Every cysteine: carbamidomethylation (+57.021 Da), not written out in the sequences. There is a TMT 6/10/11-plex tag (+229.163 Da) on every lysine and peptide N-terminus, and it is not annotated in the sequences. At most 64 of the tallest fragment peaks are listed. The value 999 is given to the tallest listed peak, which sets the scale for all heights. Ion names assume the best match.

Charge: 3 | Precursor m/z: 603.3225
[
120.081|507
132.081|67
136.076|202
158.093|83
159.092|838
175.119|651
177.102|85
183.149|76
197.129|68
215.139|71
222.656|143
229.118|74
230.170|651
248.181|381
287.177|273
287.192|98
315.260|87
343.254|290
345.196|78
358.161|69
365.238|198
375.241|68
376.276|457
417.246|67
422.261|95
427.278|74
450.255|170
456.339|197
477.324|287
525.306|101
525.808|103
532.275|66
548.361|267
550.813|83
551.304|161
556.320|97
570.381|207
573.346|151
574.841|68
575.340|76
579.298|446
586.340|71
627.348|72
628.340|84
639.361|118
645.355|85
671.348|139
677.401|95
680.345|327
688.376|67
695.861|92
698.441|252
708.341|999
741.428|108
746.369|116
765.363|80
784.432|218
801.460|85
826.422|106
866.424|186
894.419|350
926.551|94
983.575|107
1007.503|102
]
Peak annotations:
175.119,y1 +R
222.656,y3++ +IR
573.346,y4 +E
287.177,y4++
688.376,y5 +N(deam)
801.460,y6 +L
550.813,y8++ +WL
287.192,b1 +G
450.255,b2 +Y
579.298,b3 +E
708.341,b4 +E
894.419,b5 +W
1007.503,b6 +L
158.093,y1-NH3
427.278,y3-NH3
556.320,y4-NH3
671.348,y5-NH3
784.432,y6-NH3
422.261,a2
551.304,a3
680.345,a4
866.424,a5
229.118,internal-LN(deam)
358.161,internal-LN(deam)E
136.076,imm Y
159.092,imm W
230.170,intact tag
Likeliest peptide: GYEEWLLN(deam)EIRR
Est. probability: 0.99
Not ruled out: n/a
Mods: deamidation on N8
Elemental formula: C79[13C]4H127N20[15N]O24
Bonds covered: 10 of 11
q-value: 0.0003

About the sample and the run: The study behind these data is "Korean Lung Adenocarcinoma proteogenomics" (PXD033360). Organism of origin: Homo sapiens. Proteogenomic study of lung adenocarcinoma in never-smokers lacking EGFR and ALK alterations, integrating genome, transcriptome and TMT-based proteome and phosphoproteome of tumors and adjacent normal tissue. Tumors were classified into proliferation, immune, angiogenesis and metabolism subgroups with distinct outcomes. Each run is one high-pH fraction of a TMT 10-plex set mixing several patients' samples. Sample conditions: material: lung tissue; clinical group: never-smoker lung adenocarcinoma without EGFR or ALK alteration; extract: tryptic peptides, high-pH reversed-phase fraction, global proteome; fraction: 8. The peptides result from digestion with trypsin. The fragmentation method was HCD, and the measurements were made on Q Exactive.